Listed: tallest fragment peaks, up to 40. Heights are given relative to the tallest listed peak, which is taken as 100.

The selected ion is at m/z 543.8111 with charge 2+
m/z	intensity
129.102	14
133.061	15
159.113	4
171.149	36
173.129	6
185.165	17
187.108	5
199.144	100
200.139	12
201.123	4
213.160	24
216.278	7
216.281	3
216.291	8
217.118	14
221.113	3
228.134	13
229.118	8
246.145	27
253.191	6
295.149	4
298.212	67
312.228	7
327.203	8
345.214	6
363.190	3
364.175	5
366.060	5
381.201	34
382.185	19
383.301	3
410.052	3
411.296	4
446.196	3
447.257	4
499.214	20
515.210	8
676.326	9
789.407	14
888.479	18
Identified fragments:
| m/z | ion |
|---|---|
| 246.145 | y2 |
| 199.144 | b2 |
| 298.212 | b3 |
| 411.296 | b4 |
| 228.134 | y2-H2O |
| 229.118 | y2-NH3 |
| 171.149 | a2 |
| 383.301 | a4 |
| 185.165 | int. VL-CO |
| 213.160 | int. VL |
| 312.228 | int. VVL |
Peptide: VVVLTAEEVQ
Confidence: 35%
Lower-ranked matches: something unlisted (65%)

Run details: The sample was sourced from Arabidopsis thaliana. The sample: strain: Col-0; material: leaf (rosette); time: 6 weeks; extract: TCA/acetone extract, SCX peptide enrichment. Protein digestion was performed with trypsin. Instrument: Q Exactive HF-X.